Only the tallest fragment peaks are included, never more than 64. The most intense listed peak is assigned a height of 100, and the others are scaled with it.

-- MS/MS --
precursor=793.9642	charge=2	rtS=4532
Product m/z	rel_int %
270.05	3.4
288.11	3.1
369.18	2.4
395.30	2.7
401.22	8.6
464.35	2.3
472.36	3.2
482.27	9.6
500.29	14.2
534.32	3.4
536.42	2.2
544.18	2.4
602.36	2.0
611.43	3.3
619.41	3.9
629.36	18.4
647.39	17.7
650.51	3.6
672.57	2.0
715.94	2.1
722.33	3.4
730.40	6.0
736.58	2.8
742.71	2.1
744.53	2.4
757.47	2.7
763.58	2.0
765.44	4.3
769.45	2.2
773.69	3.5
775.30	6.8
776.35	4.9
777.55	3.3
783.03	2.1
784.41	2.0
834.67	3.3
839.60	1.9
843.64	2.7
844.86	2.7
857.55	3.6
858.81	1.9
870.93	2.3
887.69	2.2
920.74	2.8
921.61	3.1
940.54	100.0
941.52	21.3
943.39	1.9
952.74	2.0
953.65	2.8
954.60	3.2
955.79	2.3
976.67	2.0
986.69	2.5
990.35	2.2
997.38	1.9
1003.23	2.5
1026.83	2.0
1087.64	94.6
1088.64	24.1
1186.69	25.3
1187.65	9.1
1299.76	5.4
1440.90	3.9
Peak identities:
m/z 730.40: y6
m/z 843.64: y7
m/z 940.54: y8
m/z 1087.64: y9
m/z 1186.69: y10
m/z 650.51: y11 2+
m/z 288.11: b3
m/z 401.22: b4
m/z 500.29: b5
m/z 647.39: b6
m/z 744.53: b7
m/z 857.55: b8
m/z 954.60: b9
m/z 1440.90: b13
m/z 270.05: b3-H2O
m/z 482.27: b5-H2O
m/z 629.36: b6-H2O
m/z 472.36: a5
m/z 619.41: a6
m/z 941.52: y8 13C
m/z 955.79: b9 13C
m/z 1088.64: y9 13C
m/z 1187.65: y10 13C
Ranking:
#1 SSIIVFPLPLEMLK (0.99)
PTMs: none; Precursor mass error: -0.9 ppm; Matched intensity: 77%; Bond coverage: 8 of 13; Residues the ladder does not order: S1-I3, L10-L13

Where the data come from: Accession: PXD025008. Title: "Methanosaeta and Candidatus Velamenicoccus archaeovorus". Metaproteomics of a methanogenic limonene-degrading enrichment culture containing Methanosaeta and the Omnitrophica (OP3) epibiont Candidatus Velamenicoccus archaeovorus, to study its predatory metabolism. Two replicate cultures were split by differential centrifugation into three cell fractions (10kS cells, 100S aggregates, 100S cells), each separated by SDS-PAGE into 10 gel slices. Experimental condition: run type: fraction series; organism: Methanosaeta and Candidatus Velamenicoccus archaeovorus (enrichment culture); material: cells; medium: methanogenic medium with limonene as carbon source; fraction: gel slice 10. The proteins had been digested by trypsin. The instrument in this experiment was LTQ Orbitrap Velos; ions were fragmented by CID. MS2 resolution: low (0.5 m/z tolerance).